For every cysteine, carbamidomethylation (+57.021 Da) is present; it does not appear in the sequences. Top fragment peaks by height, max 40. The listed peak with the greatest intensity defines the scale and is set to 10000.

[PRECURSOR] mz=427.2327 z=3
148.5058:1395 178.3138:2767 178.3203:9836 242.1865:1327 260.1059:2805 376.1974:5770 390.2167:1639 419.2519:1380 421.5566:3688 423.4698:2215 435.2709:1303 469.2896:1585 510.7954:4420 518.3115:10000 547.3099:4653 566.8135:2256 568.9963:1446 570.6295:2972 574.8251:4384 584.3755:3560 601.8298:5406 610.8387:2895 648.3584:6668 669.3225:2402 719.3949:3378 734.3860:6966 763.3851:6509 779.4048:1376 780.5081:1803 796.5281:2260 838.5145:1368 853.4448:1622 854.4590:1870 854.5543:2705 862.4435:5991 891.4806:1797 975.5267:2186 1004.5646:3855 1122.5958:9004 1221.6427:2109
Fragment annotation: [(435.2709, "y3"), (779.4048, "y6"), (510.7954, "y8++"), (574.8251, "y9++"), (419.2519, "z3"), (547.3099, "z4"), (648.3584, "z5"), (763.3851, "z6"), (891.4806, "z7"), (1004.5646, "z8"), (566.8135, "z9++"), (260.1059, "b2"), (390.2167, "c3"), (518.3115, "c4"), (734.3860, "c6"), (862.4435, "c7"), (975.5267, "c8"), (1122.5958, "c9"), (421.5566, "p-NH3+++"), (242.1865, "LK internal")]
Proposed peptides: {"MQLKDTQLFR": "99%"}
Chemical formula: C56H94N16O16S
Share of listed intensity explained: 58%
Backbone bonds with an ion: 9 of 9
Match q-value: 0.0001
Observed mass: 1278.676 Da

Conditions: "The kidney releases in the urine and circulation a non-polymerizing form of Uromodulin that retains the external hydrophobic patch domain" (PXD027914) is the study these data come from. Sample details: organism: Homo sapiens; method: Orbitrap Fusion Lumos, trypsin digest, EThcD. The digesting enzyme was trypsin. Which fragmentation method? EThcD.